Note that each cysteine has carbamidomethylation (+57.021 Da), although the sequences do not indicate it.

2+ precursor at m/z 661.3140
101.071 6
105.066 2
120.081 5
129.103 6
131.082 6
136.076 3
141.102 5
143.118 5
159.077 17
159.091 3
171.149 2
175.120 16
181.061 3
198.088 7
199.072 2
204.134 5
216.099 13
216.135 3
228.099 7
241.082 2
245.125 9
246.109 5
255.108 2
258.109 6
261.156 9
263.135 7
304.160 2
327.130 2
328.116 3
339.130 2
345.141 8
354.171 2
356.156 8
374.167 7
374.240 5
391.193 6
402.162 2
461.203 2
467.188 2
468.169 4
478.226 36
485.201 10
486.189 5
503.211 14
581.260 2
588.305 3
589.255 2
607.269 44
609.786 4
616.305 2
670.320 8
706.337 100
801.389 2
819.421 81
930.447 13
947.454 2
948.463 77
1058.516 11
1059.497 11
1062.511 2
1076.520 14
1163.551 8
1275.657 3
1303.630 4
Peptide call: TGSQEIVESSER
Probability: 99%
Alternative assignments: -
Modifications: none
Formula: C52H88N16O24
Monoisotopic mass: 1320.6157 Da
Error: -1.7 ppm
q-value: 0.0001
Species: Verticillium dahliae
Neutral mass: 1320.613 Da
Residues whose order the peaks leave open: T1-G2
Annotated peaks:
101.071 6 imm. Q
105.066 2 unassigned
120.081 5 unassigned
129.103 6 unassigned
131.082 6 a2
136.076 3 unassigned
141.102 5 unassigned
143.118 5 unassigned
159.077 17 b2
159.091 3 unassigned
171.149 2 unassigned
175.120 16 y1
181.061 3 unassigned
198.088 7 internal SQ-H2O
199.072 2 unassigned
204.134 5 unassigned
216.099 13 internal SQ
216.135 3 unassigned
228.099 7 b3-H2O
241.082 2 unassigned
245.125 9 unassigned
246.109 5 b3
255.108 2 unassigned
258.109 6 internal QE
261.156 9 unassigned
263.135 7 unassigned
304.160 2 y2
327.130 2 internal SQE-H2O
328.116 3 unassigned
339.130 2 unassigned
345.141 8 internal SQE
354.171 2 unassigned
356.156 8 b4-H2O
374.167 7 b4
374.240 5 unassigned
391.193 6 y3
402.162 2 internal GSQE
461.203 2 y4-NH3
467.188 2 unassigned
468.169 4 unassigned
478.226 36 y4
485.201 10 b5-H2O
486.189 5 b5-NH3
503.211 14 b5
581.260 2 unassigned
588.305 3 unassigned
589.255 2 y5-H2O
607.269 44 y5
609.786 4 unassigned
616.305 2 unassigned
670.320 8 unassigned
706.337 100 y6
801.389 2 unassigned
819.421 81 y7
930.447 13 y8-H2O
947.454 2 unassigned
948.463 77 y8
1058.516 11 y9-H2O
1059.497 11 y9-NH3
1062.511 2 unassigned
1076.520 14 y9
1163.551 8 y10
1275.657 3 unassigned
1303.630 4 unassigned

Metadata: Species sampled: Verticillium dahliae JR2. Conditions of this sample: strain: JR2; material: mycelium; medium: potato dextrose medium; time: 72 h growth; extract: GFP-Trap affinity pull-down. Peptides were generated by digestion with trypsin. Tandem mass spectra were obtained on Q Exactive HF. The software merged each recognised isotope cluster into one peak at charge 1.